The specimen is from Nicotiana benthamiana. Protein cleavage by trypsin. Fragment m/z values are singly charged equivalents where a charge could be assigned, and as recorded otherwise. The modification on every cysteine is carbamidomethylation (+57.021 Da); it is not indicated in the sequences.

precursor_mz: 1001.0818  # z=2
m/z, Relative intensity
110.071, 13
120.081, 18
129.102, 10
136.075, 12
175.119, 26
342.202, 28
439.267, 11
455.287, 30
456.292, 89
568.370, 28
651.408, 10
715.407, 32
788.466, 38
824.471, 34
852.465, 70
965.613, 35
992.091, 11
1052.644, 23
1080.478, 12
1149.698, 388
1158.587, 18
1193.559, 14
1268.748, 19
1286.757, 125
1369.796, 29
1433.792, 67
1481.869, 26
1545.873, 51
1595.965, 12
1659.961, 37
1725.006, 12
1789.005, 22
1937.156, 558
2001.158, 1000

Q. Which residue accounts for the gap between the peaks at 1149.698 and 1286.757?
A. A residue mass of 137.059, that of histidine (H), matches the observed gap of 137.059.

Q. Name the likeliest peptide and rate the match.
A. LVELLM[Oxidation]HPSPSVLIPALR (firm)

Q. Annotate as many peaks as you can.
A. 175.12: y(1), 456.29: y(4), 965.61: y(9), 1052.64: y(10), 1149.70: y(11), 1286.76: y(12), 1433.79: y(13), 1659.96: y(15), 1789.01: y(16), 342.20: b(3), 455.29: b(4), 568.37: b(5), 715.41: b(6), 852.47: b(7), 1545.87: b(14), 439.27: y(4)-NH3, 1268.75: y(12)-H2O, 1369.80: y(13)-CH4SO, 1595.97: y(15)-CH4SO, 1725.01: y(16)-CH4SO, 651.41: b(6)-CH4SO, 788.47: b(7)-CH4SO, 1481.87: b(14)-CH4SO, 824.47: a(7), 2001.16: p, 110.07: H immonium

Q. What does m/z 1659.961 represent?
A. The ion y(15) accounts for m/z 1659.961: the last 15 residues (LLMHPSPSVLIPALR), charge 1+.

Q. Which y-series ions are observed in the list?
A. y1, y4, y9, y10, y11, y12, y13, y15 and y16.